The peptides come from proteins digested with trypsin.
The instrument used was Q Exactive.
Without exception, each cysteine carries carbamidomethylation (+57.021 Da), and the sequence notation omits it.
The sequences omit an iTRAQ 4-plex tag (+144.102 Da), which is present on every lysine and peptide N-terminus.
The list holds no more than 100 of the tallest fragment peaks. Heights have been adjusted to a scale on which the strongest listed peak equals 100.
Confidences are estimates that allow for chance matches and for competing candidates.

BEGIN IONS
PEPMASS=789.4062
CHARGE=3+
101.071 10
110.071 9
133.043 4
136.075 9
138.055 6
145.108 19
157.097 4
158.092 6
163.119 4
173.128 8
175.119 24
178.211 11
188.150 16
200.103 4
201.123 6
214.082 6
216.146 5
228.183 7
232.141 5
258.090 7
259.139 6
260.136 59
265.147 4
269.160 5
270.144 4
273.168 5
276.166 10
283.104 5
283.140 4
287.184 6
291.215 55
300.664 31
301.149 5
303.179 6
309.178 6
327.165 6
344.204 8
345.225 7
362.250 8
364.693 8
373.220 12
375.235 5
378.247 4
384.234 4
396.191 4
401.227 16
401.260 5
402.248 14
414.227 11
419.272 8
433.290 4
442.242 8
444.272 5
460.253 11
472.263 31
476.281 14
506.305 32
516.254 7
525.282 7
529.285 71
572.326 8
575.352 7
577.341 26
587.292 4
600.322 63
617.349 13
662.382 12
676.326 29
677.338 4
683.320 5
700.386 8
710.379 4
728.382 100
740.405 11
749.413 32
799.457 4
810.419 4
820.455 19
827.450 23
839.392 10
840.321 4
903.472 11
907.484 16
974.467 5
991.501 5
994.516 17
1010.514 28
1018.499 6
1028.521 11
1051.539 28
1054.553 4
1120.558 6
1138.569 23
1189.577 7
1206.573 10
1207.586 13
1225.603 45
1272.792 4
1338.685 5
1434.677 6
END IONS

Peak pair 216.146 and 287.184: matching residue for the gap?
The residue mass of alanine (A) is 71.037, which matches the gap of 71.038.

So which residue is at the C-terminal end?
R = arginine.

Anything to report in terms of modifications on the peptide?
No, none.

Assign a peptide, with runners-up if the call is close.
AAGGAGAQVGGSISSGSSASSVTVTR (confidence 99%)

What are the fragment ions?
101.071  imm. Q
145.108  whole tag
157.097  internal VG
158.092  y1-17
173.128  internal SI-28
175.119  y1
188.150  a1
200.103  internal AQ
201.123  internal SI
216.146  b1
259.139  y2-17
276.166  y2
287.184  b2
301.149  internal VGGS
344.204  b3
375.235  y3
401.227  b4
444.272  a5
472.263  b5
476.281  y4
529.285  b6
572.326  a7
575.352  y5
600.322  b7
662.382  y6
700.386  a8
728.382  b8
749.413  y7
799.457  a9
810.419  b9-17
820.455  y8
827.450  b9
907.484  y9
994.516  y10
1010.514  b12-18
1028.521  b12
1051.539  y11
1120.558  y12-18
1138.569  y12
1207.586  y13-18
1225.603  y13
1338.685  y14